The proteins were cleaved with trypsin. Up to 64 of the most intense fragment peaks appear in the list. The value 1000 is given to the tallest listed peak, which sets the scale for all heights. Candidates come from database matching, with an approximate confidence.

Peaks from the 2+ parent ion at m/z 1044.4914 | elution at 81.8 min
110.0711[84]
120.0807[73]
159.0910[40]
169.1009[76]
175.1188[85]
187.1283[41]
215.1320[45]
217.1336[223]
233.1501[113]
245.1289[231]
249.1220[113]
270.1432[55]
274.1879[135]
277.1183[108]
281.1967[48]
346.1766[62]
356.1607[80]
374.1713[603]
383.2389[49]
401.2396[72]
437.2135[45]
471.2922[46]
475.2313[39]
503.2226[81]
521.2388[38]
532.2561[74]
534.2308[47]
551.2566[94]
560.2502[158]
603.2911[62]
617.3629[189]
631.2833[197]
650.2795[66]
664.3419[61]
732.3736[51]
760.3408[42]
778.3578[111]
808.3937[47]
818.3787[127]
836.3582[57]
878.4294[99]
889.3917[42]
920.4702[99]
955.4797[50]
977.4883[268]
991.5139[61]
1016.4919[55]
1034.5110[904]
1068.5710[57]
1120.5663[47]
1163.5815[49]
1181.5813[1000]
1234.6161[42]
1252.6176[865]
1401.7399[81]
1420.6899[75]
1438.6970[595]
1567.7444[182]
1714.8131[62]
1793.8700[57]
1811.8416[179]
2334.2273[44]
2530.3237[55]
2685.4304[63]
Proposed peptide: EFPFEWAFGGTSDTLEVR 0.99
Elemental formula: C97H134N22O30
Calculated monoisotopic mass: 2086.9636 Da
Error: +2.2 ppm
Intensity explained: 75%
Bond coverage: 12 of 17
Precursor neutral mass: 2086.968 Da
Marked peaks:
- 175.1188: y1 +R
- 274.1879: y2 +V
- 617.3629: y5 +TLE
- 920.4702: y8 +TSD
- 977.4883: y9 +G
- 1034.5110: y10 +G
- 1181.5813: y11 +F
- 1252.6176: y12 +A
- 1438.6970: y13 +W
- 1567.7444: y14 +E
- 1714.8131: y15 +F
- 277.1183: b2 +EF
- 374.1713: b3 +P
- 521.2388: b4 +F
- 650.2795: b5 +E
- 836.3582: b6 +W
- 1016.4919: y10-H2O
- 1234.6161: y12-H2O
- 1420.6899: y13-H2O
- 356.1607: b3-H2O
- 889.3917: b7-H2O
- 249.1220: a2
- 346.1766: a3
- 217.1336: internal FP-CO
- 245.1289: internal FP
- 560.2502: internal PFEW
- 631.2833: internal PFEWA
- 778.3578: internal PFEWAF
- 120.0807: Imm-F
- 159.0910: Imm-W